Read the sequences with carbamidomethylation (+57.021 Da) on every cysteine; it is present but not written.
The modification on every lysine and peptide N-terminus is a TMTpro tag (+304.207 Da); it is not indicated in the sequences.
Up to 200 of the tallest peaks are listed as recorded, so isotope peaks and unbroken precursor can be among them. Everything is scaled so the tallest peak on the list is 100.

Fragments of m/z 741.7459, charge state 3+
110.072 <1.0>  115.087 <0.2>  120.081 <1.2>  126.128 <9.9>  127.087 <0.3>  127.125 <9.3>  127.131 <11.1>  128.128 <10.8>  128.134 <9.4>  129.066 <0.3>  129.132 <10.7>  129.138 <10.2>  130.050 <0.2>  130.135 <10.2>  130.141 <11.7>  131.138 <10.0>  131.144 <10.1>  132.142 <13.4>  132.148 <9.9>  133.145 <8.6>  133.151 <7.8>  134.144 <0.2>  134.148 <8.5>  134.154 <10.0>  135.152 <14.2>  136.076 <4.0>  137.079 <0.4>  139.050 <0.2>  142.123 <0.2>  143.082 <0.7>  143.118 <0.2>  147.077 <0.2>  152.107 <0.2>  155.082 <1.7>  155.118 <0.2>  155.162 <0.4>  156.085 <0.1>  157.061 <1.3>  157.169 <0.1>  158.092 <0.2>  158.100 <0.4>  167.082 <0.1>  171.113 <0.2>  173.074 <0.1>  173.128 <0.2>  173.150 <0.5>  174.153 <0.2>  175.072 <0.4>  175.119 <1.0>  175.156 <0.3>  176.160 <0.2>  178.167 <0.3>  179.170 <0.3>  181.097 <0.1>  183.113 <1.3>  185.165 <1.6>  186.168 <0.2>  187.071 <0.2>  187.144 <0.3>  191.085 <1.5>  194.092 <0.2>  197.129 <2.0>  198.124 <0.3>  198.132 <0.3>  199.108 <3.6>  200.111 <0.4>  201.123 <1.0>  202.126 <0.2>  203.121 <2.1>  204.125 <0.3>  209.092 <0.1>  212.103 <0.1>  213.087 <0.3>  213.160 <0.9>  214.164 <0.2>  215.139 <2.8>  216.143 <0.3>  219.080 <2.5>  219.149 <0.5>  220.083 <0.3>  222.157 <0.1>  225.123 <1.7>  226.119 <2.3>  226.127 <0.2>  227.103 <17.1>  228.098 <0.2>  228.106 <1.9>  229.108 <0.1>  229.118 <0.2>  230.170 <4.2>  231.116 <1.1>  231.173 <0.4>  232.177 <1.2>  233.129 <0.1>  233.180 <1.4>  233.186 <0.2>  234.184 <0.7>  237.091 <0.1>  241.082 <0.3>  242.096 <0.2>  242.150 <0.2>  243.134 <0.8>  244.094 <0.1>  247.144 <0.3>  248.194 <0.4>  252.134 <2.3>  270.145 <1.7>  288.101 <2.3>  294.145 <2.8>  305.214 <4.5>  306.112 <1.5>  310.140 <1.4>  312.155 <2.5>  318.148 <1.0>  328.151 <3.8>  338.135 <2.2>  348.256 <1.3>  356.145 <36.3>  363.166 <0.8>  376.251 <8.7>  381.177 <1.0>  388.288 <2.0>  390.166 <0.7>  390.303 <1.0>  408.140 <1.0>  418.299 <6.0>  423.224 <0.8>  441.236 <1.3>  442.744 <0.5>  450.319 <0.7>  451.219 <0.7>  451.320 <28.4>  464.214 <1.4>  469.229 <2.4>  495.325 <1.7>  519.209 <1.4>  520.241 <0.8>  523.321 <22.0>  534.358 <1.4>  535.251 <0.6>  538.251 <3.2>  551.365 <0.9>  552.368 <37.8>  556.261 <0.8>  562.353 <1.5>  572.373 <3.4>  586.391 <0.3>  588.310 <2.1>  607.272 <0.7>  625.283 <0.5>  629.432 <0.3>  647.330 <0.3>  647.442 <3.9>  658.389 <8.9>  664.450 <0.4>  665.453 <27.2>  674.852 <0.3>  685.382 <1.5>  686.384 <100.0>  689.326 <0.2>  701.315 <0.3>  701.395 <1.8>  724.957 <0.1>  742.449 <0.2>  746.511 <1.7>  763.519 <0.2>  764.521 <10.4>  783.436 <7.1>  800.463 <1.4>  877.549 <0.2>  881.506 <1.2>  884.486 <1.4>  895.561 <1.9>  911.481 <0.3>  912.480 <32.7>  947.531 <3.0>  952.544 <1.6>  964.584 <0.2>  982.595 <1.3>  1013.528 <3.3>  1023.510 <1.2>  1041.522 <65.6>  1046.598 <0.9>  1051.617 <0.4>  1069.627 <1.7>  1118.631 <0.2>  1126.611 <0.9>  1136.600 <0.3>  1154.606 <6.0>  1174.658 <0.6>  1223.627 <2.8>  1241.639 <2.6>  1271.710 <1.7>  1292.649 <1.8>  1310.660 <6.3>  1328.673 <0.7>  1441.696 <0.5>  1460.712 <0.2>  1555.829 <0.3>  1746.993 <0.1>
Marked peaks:
m/z 451.320: y1 +K
m/z 552.368: y2 +T
m/z 665.453: y3 +L
m/z 764.521: y4 +V
m/z 895.561: y5 +M
m/z 982.595: y6 +S
m/z 1069.627: y7 +S
m/z 376.251: b1 +A
m/z 523.321: b2 +F
m/z 686.384: b3 +Y
m/z 783.436: b4 +P
m/z 912.480: b5 +E
m/z 1041.522: b6 +E
m/z 1154.606: b7 +I
m/z 1241.639: b8 +S
m/z 1328.673: b9 +S
m/z 534.358: y2-H2O
m/z 647.442: y3-H2O
m/z 746.511: y4-H2O
m/z 877.549: y5-H2O
m/z 964.584: y6-H2O
m/z 1051.617: y7-H2O
m/z 1023.510: b6-H2O
m/z 1136.600: b7-H2O
m/z 1223.627: b8-H2O
m/z 1310.660: b9-H2O
m/z 1441.696: b10-H2O
m/z 348.256: a1
m/z 495.325: a2
m/z 658.389: a3
m/z 884.486: a5
m/z 1013.528: a6
m/z 1126.611: a7
m/z 147.077: int. SS-CO
m/z 157.061: int. SS-H2O
m/z 173.128: int. IS-CO
m/z 175.072: int. SS
m/z 183.113: int. IS-H2O
m/z 185.165: int. VL-CO
m/z 187.144: int. LT-CO
m/z 191.085: int. SM-CO
m/z 197.129: int. LT-H2O
m/z 199.108: int. PE-CO
m/z 201.123: int. IS
m/z 203.121: int. MV-CO
m/z 209.092: int. PE-H2O
m/z 213.160: int. VL
m/z 215.139: int. LT
m/z 219.080: int. SM
m/z 225.123: int. EI-H2O
m/z 227.103: int. PE
m/z 231.116: int. MV
m/z 243.134: int. EI
m/z 288.101: int. SSM-H2O
m/z 306.112: int. SSM
m/z 318.148: int. SMV
m/z 338.135: int. PEE-H2O
m/z 356.145: int. PEE
m/z 390.166: int. YPE
m/z 469.229: int. PEEI
m/z 519.209: int. YPEE
m/z 556.261: int. PEEIS
m/z 120.081: immonium F
m/z 136.076: immonium Y
m/z 305.214: intact tag
m/z 126.128: reporter ion
m/z 127.125: reporter ion
m/z 127.131: reporter ion
m/z 128.128: reporter ion
m/z 128.134: reporter ion
m/z 129.132: reporter ion
m/z 129.138: reporter ion
m/z 130.135: reporter ion
m/z 130.141: reporter ion
m/z 131.138: reporter ion
m/z 131.144: reporter ion
m/z 132.142: reporter ion
m/z 132.148: reporter ion
m/z 133.145: reporter ion
m/z 133.151: reporter ion
m/z 134.144: reporter ion
m/z 134.148: reporter ion
m/z 134.154: reporter ion
m/z 135.152: reporter ion
m/z 137.079: immonium Y iso1
m/z 186.168: int. VL-CO iso1
m/z 198.132: int. LT-H2O iso1
m/z 200.111: int. PE-CO iso1
m/z 202.126: int. IS iso1
m/z 204.125: int. MV-CO iso1
m/z 214.164: int. VL iso1
m/z 216.143: int. LT iso1
m/z 220.083: int. SM iso1
m/z 226.127: int. EI-H2O iso1
m/z 228.106: int. PE iso1
m/z 229.108: int. PE iso2
Ranking:
#1 AFYPEEISSMVLTK	0.99
Chemical formula: C90[13C]14H165N17[15N]4O29S
Calculated mass: 2222.2154 Da
Matched intensity: 88%
Stretches of unproven order: none

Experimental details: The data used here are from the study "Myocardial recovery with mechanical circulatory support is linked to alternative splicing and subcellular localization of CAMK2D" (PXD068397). Organism(s): Homo sapiens. Enzymatic digestion was performed using trypsin. The instrument used was Q Exactive HF-X. Fragment peaks have been charge-reduced to 1+ wherever their charge could be determined.